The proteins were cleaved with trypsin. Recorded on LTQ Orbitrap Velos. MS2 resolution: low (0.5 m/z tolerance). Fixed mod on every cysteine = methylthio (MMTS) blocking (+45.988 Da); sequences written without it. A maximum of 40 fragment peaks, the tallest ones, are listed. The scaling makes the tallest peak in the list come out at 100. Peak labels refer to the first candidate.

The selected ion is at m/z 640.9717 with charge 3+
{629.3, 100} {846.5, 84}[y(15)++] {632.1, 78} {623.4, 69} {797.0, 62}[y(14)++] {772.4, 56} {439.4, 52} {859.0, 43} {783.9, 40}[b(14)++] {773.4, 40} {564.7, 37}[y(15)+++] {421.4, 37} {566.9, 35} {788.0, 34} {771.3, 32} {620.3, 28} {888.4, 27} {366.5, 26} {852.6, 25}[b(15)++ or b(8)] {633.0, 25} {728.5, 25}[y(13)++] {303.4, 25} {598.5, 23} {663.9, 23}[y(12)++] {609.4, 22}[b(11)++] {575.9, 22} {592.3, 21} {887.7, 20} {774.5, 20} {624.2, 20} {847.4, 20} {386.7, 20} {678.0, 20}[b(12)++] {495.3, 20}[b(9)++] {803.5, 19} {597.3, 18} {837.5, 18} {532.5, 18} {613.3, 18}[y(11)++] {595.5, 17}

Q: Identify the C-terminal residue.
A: That is lysine (K).

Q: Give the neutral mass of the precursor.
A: 1919.893 Da = 3 × (m/z − 1.00728).

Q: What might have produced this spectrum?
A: TQVHETVGHNNHPDHAK, secure

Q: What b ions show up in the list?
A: b9, b11, b12 and b14.

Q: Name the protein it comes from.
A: Uncharacterized protein (BEMITA_LOCUS3667, A0A9P0A5H5), residues 206 to 222.

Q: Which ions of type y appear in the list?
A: y11, y12, y13, y14 and y15.

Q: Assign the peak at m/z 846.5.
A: The peak at m/z 846.5 is assigned to y(15)++, which represents the last 15 residues (VHETVGHNNHPDHAK), charge 2+.